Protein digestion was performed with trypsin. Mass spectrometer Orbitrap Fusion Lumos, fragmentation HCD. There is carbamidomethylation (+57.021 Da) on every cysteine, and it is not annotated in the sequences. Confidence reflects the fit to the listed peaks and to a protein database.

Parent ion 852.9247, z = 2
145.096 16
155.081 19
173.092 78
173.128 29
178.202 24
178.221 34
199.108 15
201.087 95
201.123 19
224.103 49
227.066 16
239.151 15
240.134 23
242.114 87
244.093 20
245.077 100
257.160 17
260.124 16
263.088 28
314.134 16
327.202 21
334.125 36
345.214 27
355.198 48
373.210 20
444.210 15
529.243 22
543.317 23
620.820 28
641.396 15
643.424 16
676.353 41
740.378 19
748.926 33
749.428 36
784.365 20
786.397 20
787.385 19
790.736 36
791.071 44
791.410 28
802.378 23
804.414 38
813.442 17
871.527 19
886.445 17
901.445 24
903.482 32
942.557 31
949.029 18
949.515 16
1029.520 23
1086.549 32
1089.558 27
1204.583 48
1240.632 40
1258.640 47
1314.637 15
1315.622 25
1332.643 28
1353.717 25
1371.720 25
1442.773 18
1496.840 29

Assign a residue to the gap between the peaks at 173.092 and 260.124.
The residue mass of serine (S) is 87.032, which matches the gap of 87.032.

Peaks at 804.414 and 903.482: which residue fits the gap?
A gap of 99.068 fits valine (V), residue mass 99.068.

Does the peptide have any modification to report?
Modified: yes (deamidation on N15).

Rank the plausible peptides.
ATSIQDWVQKTIAEN[+0.9840], 0.98

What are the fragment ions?
145.096: a2
155.081: b2-H2O
173.092: b2
173.128: internal SI-CO
201.087: internal AE
201.123: internal SI
242.114: b3-H2O
244.093: internal QD
245.077: y2-H2O
257.160: internal QK
260.124: b3
263.088: y2
334.125: y3
345.214: a4
355.198: b4-H2O
373.210: b4
444.210: internal SIQD
529.243: internal QDWV
620.820: b11-H2O++
676.353: y6
784.365: b7-H2O
786.397: b14++
787.385: y7-NH3
802.378: b7
804.414: y7
886.445: y8-NH3
901.445: b8
903.482: y8
1089.558: y9
1204.583: y10
1240.632: b11-H2O
1258.640: b11
1314.637: y11-H2O
1315.622: y11-NH3
1332.643: y11
1353.717: b12-H2O
1371.720: b12
1442.773: b13